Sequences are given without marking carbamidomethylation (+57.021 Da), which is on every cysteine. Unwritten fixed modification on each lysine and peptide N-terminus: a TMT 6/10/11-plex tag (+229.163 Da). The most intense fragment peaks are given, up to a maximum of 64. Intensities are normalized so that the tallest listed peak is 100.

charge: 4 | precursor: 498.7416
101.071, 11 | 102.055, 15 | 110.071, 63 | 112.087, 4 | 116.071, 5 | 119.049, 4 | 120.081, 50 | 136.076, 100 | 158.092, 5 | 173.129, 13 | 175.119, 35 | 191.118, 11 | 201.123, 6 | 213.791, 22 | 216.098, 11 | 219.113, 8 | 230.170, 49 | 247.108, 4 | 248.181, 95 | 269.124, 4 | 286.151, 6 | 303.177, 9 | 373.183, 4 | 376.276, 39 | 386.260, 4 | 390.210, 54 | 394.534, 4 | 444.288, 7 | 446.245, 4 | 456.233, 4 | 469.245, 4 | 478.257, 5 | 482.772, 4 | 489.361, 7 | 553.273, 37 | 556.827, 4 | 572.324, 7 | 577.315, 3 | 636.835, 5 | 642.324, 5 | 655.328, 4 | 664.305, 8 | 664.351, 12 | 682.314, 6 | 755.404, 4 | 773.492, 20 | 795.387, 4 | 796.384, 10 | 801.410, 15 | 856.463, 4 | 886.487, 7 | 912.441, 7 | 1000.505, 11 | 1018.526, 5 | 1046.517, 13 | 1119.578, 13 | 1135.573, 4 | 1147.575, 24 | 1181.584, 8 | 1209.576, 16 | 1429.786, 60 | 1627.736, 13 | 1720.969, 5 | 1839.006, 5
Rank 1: FAQHGTFEYEYSQR (prob. 99%)
Modified residues: only the fixed ones
Formula: C88[13C]4H127N22[15N]O27
Calculated mass: 1990.9376 Da
Precursor mass error: -0.2 ppm
From protein: Splicing factor, proline- and glutamine-rich (SFPQ, P23246)
Measured neutral mass: 1990.937 Da
Stretches of unproven order: F1-F7
Assigned peaks: 101.071 imm Q; 102.055 imm E; 110.071 imm H; 112.087 imm R-NH3; 120.081 imm F; 136.076 imm Y; 158.092 y1-NH3; 175.119 y1; 216.098 internal SQ; 230.170 whole tag; 286.151 y2-NH3; 303.177 y2; 373.183 y3-NH3; 390.210 y3; 553.273 y4; 664.305 y5-H2O; 682.314 y5; 1018.526 b7; 1119.578 a8; 1147.575 b8

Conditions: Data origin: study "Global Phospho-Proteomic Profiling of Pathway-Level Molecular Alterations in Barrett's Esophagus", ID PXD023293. Sample species: Homo sapiens. Conditions of this sample: material: esophageal biopsy; multiplexed: Barrett's esophagus, paired adjacent normal and non-Barrett's control biopsies. The digest was prepared with trypsin. Instrument used: Q Exactive HF-X. Multiply charged fragments may be listed at their singly charged m/z, since the data were charge-deconvoluted.